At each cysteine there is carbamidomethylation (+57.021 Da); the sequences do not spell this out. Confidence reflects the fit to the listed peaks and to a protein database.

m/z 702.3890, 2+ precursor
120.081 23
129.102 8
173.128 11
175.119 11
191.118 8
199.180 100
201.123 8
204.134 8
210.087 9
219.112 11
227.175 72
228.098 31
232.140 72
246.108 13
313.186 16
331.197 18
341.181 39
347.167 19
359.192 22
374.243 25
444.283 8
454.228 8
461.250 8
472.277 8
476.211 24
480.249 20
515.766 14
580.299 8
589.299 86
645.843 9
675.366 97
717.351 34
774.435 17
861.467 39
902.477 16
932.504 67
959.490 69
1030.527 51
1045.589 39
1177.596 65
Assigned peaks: 204.134 -> y2+ +GK, 675.366 -> y7+, 774.435 -> y8+ +V, 861.467 -> y9+ +S, 932.504 -> y10+ +A, 1045.589 -> y11+ +I, 246.108 -> b3+ +ASS, 359.192 -> b4+ +I, 472.277 -> b5+ +I, 129.102 -> y1-H2O+, 228.098 -> b3-H2O+, 341.181 -> b4-H2O+, 331.197 -> a4+, 444.283 -> a5+
Peptide candidates: {"ASSIIASVPSTSVGK": "99%"}
Mass error: -2.4 ppm | Cleavages seen: 7 of 14 | Species: Phaffia rhodozyma

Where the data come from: Source species: Phaffia rhodozyma. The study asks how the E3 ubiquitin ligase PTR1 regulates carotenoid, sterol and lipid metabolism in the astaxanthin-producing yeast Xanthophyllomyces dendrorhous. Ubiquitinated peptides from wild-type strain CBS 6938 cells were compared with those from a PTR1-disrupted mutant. Sample details: strain: CBS 6938; material: cells; time: 12 h culture; extract: K-ε-GG ubiquitin remnant peptide enrichment. Protease used: trypsin. Tandem mass spectra were obtained on Q Exactive HF-X by means of HCD fragmentation.